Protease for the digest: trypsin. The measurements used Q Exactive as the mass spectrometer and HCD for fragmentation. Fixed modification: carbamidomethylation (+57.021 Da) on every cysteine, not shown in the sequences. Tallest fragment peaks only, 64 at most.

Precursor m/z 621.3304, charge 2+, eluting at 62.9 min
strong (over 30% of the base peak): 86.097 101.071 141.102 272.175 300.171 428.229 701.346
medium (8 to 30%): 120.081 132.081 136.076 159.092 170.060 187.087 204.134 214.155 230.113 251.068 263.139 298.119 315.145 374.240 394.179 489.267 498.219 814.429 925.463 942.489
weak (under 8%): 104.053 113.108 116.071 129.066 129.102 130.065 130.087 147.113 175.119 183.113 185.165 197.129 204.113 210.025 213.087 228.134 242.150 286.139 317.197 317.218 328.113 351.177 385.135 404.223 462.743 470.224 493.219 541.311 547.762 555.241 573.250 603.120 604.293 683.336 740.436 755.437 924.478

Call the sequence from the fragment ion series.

Precursor m/z 621.3304, charge 2+, neutral mass 1240.646 Da.

Reading the y ions from the C-terminus, with water plus a proton (19.018) as the start:
y1 147.113: +128.095 = K
y2 204.134: +57.021 = G
y3 317.218: +113.084 = L/I
y4 374.240: +57.022 = G
y5 489.267: +115.027 = D
y6 604.293: +115.026 = D
y7 701.346: +97.053 = P
y8 814.429: +113.083 = L/I
y9 942.489: +128.060 = Q
The whole peptide (MH+) lies 299.16 above the last y ion, matching a mass that would fit L/I + W

For the b series, read from the N-terminus and start from a proton (1.007):
b2 300.171: +299.164 = a mass that would fit L/I + W
b3 428.229: +128.058 = Q
b4 541.311: +113.082 = L/I

Sequence with mass gaps: (299.164 Da)QLPDDGLGK. Mass does not tell L from I, so L stands for either.

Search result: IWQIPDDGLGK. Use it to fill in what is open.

IW weighs 299.163, for the gap of 299.164.
Whole peptide: calculated 1240.645 Da, measured 1240.646.

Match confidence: 99%
Assignments: [(701.346, "y7"), (86.097, "L/I immonium"), (300.171, "b2"), (272.175, "a2"), (428.229, "b3"), (101.071, "Q immonium"), (814.429, "y8"), (315.145, "int WQ"), (925.463, "y9-NH3"), (159.092, "W immonium"), (374.240, "y4"), (489.267, "y5"), (942.489, "y9"), (214.155, "int QI-CO"), (498.219, "int PDDGL"), (204.134, "y2"), (924.478, "y9-H2O"), (147.113, "y1"), (242.150, "int QI"), (683.336, "y7-H2O"), (328.113, "int PDD"), (351.177, "y7^2"), (385.135, "int PDDG"), (129.102, "y1-H2O"), (286.139, "int DGL"), (228.134, "int GLG"), (213.087, "int PD"), (541.311, "b4"), (604.293, "y6"), (130.087, "y1-NH3"), (462.743, "y9-H2O^2"), (317.218, "y3"), (555.241, "int PDDGLG")]